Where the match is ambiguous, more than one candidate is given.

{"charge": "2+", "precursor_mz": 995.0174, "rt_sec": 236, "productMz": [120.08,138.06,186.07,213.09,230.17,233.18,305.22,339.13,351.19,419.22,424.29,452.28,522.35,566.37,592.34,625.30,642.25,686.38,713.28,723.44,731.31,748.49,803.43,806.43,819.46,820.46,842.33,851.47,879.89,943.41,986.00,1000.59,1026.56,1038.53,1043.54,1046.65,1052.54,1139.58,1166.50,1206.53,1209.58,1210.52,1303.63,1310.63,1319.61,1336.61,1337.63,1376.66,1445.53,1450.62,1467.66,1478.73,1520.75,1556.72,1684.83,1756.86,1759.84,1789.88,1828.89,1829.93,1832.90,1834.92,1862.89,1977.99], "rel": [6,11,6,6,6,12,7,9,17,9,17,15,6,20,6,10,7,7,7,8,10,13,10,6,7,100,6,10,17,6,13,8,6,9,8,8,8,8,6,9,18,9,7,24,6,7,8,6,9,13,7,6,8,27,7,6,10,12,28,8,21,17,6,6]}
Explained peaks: 522.35 is y2 +AK[TMTpro] | 1038.53 is y6 | 452.28 is b1 +[TMTpro]-F | 820.46 is b4 +RPD | 1209.58 is b7 +MEE | 1467.66 is b9 +EE | 803.43 is b4-NH3 | 424.29 is a1 | 986.00 is p-H2O(2+) | 120.08 is imm(F)
Proposed sequence: [TMTpro]-FRPDMEEEEAK[TMTpro]
Chance of being right: 98%
PTMs: a TMTpro tag on the N-terminus and a TMTpro tag on K11
Formula: C74[13C]14H139N17[15N]4O28S
Theoretical neutral mass: 1988.0170 Da
Precursor error: +1.6 ppm
Matched intensity: 27%
Bond coverage: 5 of 10
Neutral mass: 1988.020 Da

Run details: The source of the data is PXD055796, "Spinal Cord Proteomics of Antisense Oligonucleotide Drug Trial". Organism(s): Homo sapiens. Sample details: run type: fraction series; material: spinal cord tissue; extract: high-pH reversed-phase peptide fraction; fraction: 56. Digestion was done with trypsin. The instrument was Orbitrap Astral, and the fragmentation method was HCD.